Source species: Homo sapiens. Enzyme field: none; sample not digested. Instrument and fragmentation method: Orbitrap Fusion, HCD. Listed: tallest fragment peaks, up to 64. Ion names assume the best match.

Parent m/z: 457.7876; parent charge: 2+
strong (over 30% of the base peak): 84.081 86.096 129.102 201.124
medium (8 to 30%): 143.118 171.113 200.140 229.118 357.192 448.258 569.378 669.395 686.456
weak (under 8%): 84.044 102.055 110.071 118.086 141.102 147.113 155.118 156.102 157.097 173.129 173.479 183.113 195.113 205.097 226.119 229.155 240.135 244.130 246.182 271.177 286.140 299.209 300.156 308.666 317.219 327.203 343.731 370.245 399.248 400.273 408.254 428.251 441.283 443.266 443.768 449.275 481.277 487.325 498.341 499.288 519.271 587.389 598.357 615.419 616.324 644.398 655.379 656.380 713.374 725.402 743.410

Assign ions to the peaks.
84.081 Imm-K-NH3, 86.096 Imm-L/I, 118.086 y1, 201.124 a2, 229.118 b2, 229.155 y2-NH3, 246.182 y2, 271.177 internal-AKA, 299.209 y3-H2O, 300.156 b3, 317.219 y3, 343.731 y7²⁺, 370.245 internal-AKAV, 399.248 b8²⁺, 400.273 y8²⁺, 428.251 b4, 449.275 prec-NH3²⁺, 481.277 b5-H2O, 487.325 y5, 499.288 b5, 598.357 b6, 615.419 y6, 669.395 b7, 686.456 y7

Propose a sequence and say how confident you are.
#1 DLAKAVAKV - 99%

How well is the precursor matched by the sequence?
Against the calculated m/z of 457.7871, the error is +1.1 ppm.

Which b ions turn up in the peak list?
b2, b3, b4, b5, b6, b7 and b8.

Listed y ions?
y1, y2, y3, y5, y6, y7 and y8.

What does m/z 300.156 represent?
m/z 300.156: b3, the first 3 residues (DLA), charge 1+.